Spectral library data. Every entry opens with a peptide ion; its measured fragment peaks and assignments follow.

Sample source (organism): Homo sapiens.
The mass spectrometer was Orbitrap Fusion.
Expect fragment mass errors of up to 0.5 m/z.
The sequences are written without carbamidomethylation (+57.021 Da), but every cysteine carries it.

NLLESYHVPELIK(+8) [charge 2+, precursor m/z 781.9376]
136.1 9 imm. Y
137.1 28 y1-H2O
155.1 41 y1
173.1 10
183.1 17
199.1 11
200.2 99 a2
201.2 20
214.1 7
215.2 9
227.1 21
228.1 54 b2
229.1 11
243.1 7
268.2 16 y2
324.2 7 b3-NH3
327.2 10
340.1 25
341.2 38 b3
355.2 8
381.2 12 y3
388.2 10
425.3 11
453.2 15 b4-NH3
487.2 9
501.3 49
517.2 11
606.4 8
607.3 100 y5
608.3 22 y5+i
614.4 22
616.2 15
668.3 8 y11^2
668.9 8
706.4 23 y6
707.4 8 y6+i
723.3 8
729.4 42
730.3 11
829.3 9
838.3 11
842.5 18
843.5 17 y7
844.4 11 y7+i
857.3 21 b7
858.3 11 b7+i
939.4 10 b8-NH3
955.4 9
956.4 29 b8
957.4 29
1006.5 9 y8
1072.4 27
1093.5 22 y9
1094.5 13 y9+i
1182.4 12 b10
1183.5 7 b10+i
1222.6 24 y10
1223.6 15 y10+i
1276.5 8
1295.6 9 b11
1296.5 9 b11+i
1335.6 15 y11
1336.6 11 y11+i
1363.6 8
How sure: near certain, 99%

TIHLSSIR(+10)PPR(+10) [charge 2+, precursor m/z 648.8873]
120.1 12
129.1 18
136.1 13
137.1 95
147.0 17
155.1 21
159.1 24
169.1 11
185.1 68 y1
187.1 37 a2
213.1 19
223.2 26
234.1 13
251.1 45
252.1 13
258.0 11
269.1 31
285.1 13
297.1 17
298.1 44
302.1 13
334.2 11 b3-H2O
352.2 61 b3
353.2 15 b3+i
361.2 14 y3-H2O
371.2 14
379.2 34 y3
392.2 11
455.2 21
465.2 12 b4
512.3 11
524.3 11 a5
526.2 18
532.9 64
541.8 100 y9^2
594.2 18
598.3 11 y10^2
626.8 37
627.4 14
631.0 14
639.6 32 parent-H2O^2
640.3 39
728.4 11 y6-NH3
756.4 15
769.4 11
814.4 59
815.4 17
832.5 40 y7
855.4 16
856.3 12
900.5 15 b8-H2O
906.4 20
918.4 18 b8
919.4 14
927.5 39
928.5 18
945.5 25 y8
946.6 12 y8+i
983.5 20
998.5 13 b9-NH3
999.4 33
1000.4 15
1014.4 11
1064.5 11
How sure: near certain, 99%

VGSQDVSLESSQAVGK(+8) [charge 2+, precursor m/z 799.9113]
137.1 30 y1-H2O
155.1 15 y1
157.1 15 b2
175.1 13
185.1 19
212.2 40 y2
215.1 11
216.1 18 a3
243.1 14
244.1 18 b3
256.0 11
288.2 15
311.2 26 y3
314.1 11
331.1 16
343.1 11
361.2 17
365.2 13 y4-NH3
374.1 10
382.2 20 y4
388.1 21
392.2 14
395.1 10
414.1 10
439.1 29
440.2 12
441.2 10
452.2 15
469.2 17 b5-H2O
470.2 12
471.2 12
473.2 11
487.3 26 b5
488.2 11 b5+i
489.2 11
540.2 10
556.3 12
564.8 13
586.2 10 b6
597.3 17 y6
617.4 12
669.4 12
684.3 32 y7
685.3 20
703.3 10
735.3 18
736.3 12
772.4 22
781.4 16
782.3 31
813.4 33 y8
814.4 12 y8+i
926.4 38 y9
1013.5 100 y10
1014.4 38 y10+i
1112.6 26 y11
1113.6 16 y11+i
1128.5 16
1129.5 14
1227.6 25 y12
1228.6 20 y12+i
1232.6 10
1233.6 35
1234.6 18
How sure: near certain, 99%

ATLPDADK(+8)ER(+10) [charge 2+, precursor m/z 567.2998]
110.2 4
120.1 5
129.1 5
137.1 3
145.0 8 a2
155.1 10 b2-H2O
167.1 3 y1-H2O
173.1 16 b2
185.1 18 y1
187.2 4
213.1 8
268.2 15 b3-H2O
269.2 3
284.2 3
314.1 3 y2
318.8 3 y5^2
376.3 6 y6^2
399.1 5
415.6 7
424.6 66 y7^2
425.2 23
449.3 3
450.3 22 y3
481.4 13 y8^2
515.3 3
518.3 4
523.1 3
525.6 3
528.9 3
530.3 11
533.4 27
535.2 5
536.5 3
538.0 5
541.0 6
543.2 3
569.6 3
597.5 3
603.1 4
606.7 8
612.3 4
615.9 4
618.3 5 y5-H2O
621.4 3
627.1 9
630.7 13
635.6 6
636.4 37 y5
637.4 8 y5+i
689.8 3
733.3 3 y6-H2O
734.1 3
746.3 5
747.1 3
750.3 4
751.4 30 y6
752.3 8 y6+i
776.4 4
830.4 8 y7-H2O
847.4 13
848.4 100 y7
849.4 39 y7+i
961.5 8 y8
962.5 4 y8+i
How sure: near certain, 99%

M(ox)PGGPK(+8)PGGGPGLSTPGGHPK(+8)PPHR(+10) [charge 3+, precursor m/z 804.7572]
185.1 24 y1
212.1 14
234.1 21
321.2 13
349.2 12
516.3 56 y4
517.3 14 y4+i
528.3 11
536.3 14
549.4 65 y10^2
592.2 12 b6
600.0 11 y11^2
608.1 13
631.8 11
715.5 11
723.4 19
731.3 11
740.4 12
748.0 15
749.4 100 y6
750.4 33 y6+i
751.4 14
754.4 15
756.0 24
759.3 22
764.1 13 b18^2
769.0 11
771.5 12
773.0 32
774.1 12
777.7 21
783.5 84
784.5 13
786.6 17
789.3 16
793.3 13
796.0 21
798.9 20 parent-H2O^3
800.0 15
801.0 14
825.7 12
832.5 13 b19^2
886.9 13
901.5 17
911.0 66 y19^2
911.9 22
917.2 13
949.4 15
1000.5 16 y9
1014.5 13 b12
1027.7 11 y21^2
1072.5 11
1084.6 16 y23^2
1096.6 12
1097.6 75 y10
1098.6 43 y10+i
1204.5 12
1285.6 15 y12
1315.7 11 b15
1316.6 10 b15+i
1324.5 27
1325.6 32
1326.5 24
1327.5 11
How sure: near certain, 99%

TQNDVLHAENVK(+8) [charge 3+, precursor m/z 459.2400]
136.1 5
137.1 100 y1-H2O
155.1 21 y1
167.0 7
181.1 4
184.1 6
185.1 17
186.1 6
187.0 6
190.1 10
191.2 7
195.0 9
201.1 4
202.1 5 a2
208.1 5
209.0 7
218.2 8
226.1 11
230.1 23 b2
236.2 6
245.1 4
251.1 5
254.2 5 y2
284.2 5
313.1 4
315.1 6
325.2 5
329.2 10
331.1 4
341.0 6
353.1 14 y6^2
353.8 6
366.1 5
368.1 8 y3
381.1 5
384.2 7
409.9 10 y7^2
412.2 5
419.9 6
433.4 5
438.2 4
440.2 5 b8^2
452.1 9
479.3 6
497.3 16 y4
498.2 5 y4+i
551.3 13 y5-NH3
552.3 4 y5-NH3+i
568.3 45 y5
569.2 20 y5+i
570.2 5
629.4 5
664.3 5
681.4 80
682.4 39
683.4 8
690.2 6
705.3 24 y6
706.3 8 y6+i
780.4 41
781.4 18
782.4 4
818.4 10 y7
819.4 5 y7+i
How sure: near certain, 99%